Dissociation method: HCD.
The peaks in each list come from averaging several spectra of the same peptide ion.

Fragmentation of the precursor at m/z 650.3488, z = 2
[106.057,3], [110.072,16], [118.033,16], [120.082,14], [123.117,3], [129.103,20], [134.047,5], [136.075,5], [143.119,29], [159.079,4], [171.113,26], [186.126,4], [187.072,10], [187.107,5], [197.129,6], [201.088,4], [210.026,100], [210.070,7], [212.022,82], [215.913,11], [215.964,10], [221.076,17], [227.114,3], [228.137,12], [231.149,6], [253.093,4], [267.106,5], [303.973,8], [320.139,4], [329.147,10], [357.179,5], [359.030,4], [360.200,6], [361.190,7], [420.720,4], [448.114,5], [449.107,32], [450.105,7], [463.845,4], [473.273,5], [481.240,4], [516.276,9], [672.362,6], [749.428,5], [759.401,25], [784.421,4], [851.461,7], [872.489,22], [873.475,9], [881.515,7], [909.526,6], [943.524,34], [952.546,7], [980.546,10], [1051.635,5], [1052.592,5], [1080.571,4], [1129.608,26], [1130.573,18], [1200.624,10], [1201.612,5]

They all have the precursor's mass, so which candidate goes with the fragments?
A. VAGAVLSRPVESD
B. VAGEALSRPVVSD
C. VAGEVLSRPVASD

B, peptide VAGEALSRPVVSD. Ion types: b and y; matched: 6 for A, 16 for B and 9 for C.

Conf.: 0.99
Fragment assignments: 134.05 [y1], 143.12 [a2], 171.11 [b2], 221.08 [y2], 228.14 [b3], 320.14 [y3], 329.15 [int(AGEA)], 357.18 [b4], 516.28 [y5], 672.36 [y6], 759.40 [y7], 784.42 [b8], 872.49 [y8], 881.52 [b9], 943.52 [y9], 980.55 [b10], 1129.61 [y11], 1200.62 [y12], 1201.61 [y12 13C]